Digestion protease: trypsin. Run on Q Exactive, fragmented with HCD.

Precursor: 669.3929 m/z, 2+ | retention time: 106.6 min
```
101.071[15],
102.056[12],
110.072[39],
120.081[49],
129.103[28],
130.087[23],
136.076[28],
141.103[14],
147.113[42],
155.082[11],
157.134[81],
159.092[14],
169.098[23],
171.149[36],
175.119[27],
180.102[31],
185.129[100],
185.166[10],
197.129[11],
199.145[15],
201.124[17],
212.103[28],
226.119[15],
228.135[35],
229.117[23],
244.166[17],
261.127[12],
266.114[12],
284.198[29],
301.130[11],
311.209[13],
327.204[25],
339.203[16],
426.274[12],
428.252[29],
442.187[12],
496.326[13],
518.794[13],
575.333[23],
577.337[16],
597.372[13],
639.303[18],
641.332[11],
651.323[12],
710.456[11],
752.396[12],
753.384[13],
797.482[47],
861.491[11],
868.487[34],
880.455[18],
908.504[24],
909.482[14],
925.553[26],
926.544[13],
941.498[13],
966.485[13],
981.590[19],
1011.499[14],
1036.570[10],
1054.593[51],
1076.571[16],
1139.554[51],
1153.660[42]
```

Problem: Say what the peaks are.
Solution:
| m/z | ion |
|---|---|
| 101.07 | imm Q |
| 102.06 | imm E |
| 110.07 | imm H |
| 129.10 | y1-H2O |
| 130.09 | y1-NH3 |
| 147.11 | y1 |
| 157.13 | a2 |
| 185.13 | b2 |
| 284.20 | b3 |
| 496.33 | y4 |
| 518.79 | y9-H2O++ |
| 577.34 | y10++ |
| 597.37 | y5 |
| 710.46 | y6 |
| 797.48 | y7 |
| 925.55 | y8 |
| 1036.57 | y9-H2O |
| 1054.59 | y9 |
| 1153.66 | y10 |

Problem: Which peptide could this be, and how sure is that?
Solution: {"AIVEQSLTHLVK": "99%"}

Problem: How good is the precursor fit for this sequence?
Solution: The computed m/z is 669.3930; the error is therefore -0.2 ppm.